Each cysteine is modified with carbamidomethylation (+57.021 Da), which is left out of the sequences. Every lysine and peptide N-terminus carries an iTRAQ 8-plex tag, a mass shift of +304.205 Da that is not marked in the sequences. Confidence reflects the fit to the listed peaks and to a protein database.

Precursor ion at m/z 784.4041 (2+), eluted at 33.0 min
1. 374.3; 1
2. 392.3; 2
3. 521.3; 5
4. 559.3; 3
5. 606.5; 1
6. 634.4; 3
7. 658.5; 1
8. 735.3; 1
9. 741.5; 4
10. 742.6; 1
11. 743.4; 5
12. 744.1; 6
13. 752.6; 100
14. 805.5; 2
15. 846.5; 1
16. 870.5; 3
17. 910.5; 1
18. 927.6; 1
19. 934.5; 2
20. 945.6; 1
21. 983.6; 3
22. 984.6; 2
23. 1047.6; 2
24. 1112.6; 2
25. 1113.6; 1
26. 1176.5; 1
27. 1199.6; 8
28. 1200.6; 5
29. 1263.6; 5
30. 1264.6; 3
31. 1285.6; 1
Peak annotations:
y5	559.3
b1	392.3
b2	521.3
b3	634.4
b5	910.5
Assignment: SELEM[Oxidation]VNGNVR
Probability correct: 90%
Chemical formula: C57[13C]7H110N19[15N]O23S | Error: -2.7 ppm | Intensity explained: 7% | Source protein: Target of myb1 homolog (Chicken), isoform CRA_a (Tom1, A6JY95) | Protein positions: 222-232 | Precursor neutral mass: 1566.794 Da

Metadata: The specimen is from Rattus rattus. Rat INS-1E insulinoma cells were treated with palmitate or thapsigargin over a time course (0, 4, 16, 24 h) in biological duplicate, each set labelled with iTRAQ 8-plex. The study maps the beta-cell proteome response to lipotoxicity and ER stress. Sample conditions: material: INS-1E insulinoma cells; strain: INS-1E. Proteins were digested with trypsin. MS/MS on LTQ Orbitrap Velos, fragmentation by CID. Fragment tolerance: 0.5 m/z.